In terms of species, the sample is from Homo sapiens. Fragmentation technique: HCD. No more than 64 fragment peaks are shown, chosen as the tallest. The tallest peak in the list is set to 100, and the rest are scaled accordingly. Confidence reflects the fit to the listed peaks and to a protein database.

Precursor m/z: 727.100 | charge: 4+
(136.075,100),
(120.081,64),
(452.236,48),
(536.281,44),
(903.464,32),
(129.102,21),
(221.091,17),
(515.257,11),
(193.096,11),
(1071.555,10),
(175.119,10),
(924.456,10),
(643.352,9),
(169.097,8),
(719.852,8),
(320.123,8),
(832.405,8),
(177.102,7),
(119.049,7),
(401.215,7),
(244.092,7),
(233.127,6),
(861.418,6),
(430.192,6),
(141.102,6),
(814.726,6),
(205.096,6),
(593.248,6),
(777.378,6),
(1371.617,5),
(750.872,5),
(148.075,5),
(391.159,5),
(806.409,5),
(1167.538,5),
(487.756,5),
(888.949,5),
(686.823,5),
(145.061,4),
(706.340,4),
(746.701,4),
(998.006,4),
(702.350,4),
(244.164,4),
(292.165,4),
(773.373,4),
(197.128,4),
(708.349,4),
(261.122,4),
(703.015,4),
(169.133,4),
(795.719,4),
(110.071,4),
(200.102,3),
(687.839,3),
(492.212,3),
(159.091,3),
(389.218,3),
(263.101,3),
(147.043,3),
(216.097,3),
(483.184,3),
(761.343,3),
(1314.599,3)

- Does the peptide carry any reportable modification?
  Modified: yes (carbamylation on the N-terminus).

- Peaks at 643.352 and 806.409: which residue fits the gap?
  The peaks are 163.057 apart, matching tyrosine (Y) with residue mass 163.063.

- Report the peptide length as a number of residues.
  Residue count: 24.

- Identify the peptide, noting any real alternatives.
  (carb)-TRYGFDQFALYKEGDPAPYKNPER, 99%

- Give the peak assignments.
  120.081 (imm(F)), 136.075 (imm(Y)), 141.102 (internal PA-CO), 145.061 (b1), 169.097 (internal PA), 175.119 (y1), 177.102 (internal GF-CO), 193.096 (internal YG-CO), 205.096 (internal GF), 216.097 (internal DQ-CO), 221.091 (internal YG), 244.092 (internal DQ), 261.122 (b4++), 263.101 (internal FD), 292.165 (internal YK), 320.123 (internal GFD), 389.218 (internal PYK), 391.159 (internal FDQ), 401.215 (y3), 430.192 (internal KEGD), 452.236 (y7++), 483.184 (internal YGFD), 487.756 (y8++), 515.257 (y4), 536.281 (y9++), 643.352 (y5), 686.823 (y12++), 708.349 (y18+++), 746.701 (y19+++), 750.872 (y13++), 795.719 (y20+++), 806.409 (y6), 814.726 (y21+++), 832.405 (y14++), 888.949 (y15++), 903.464 (y7), 924.456 (y16++), 998.006 (y17++), 1071.555 (y9)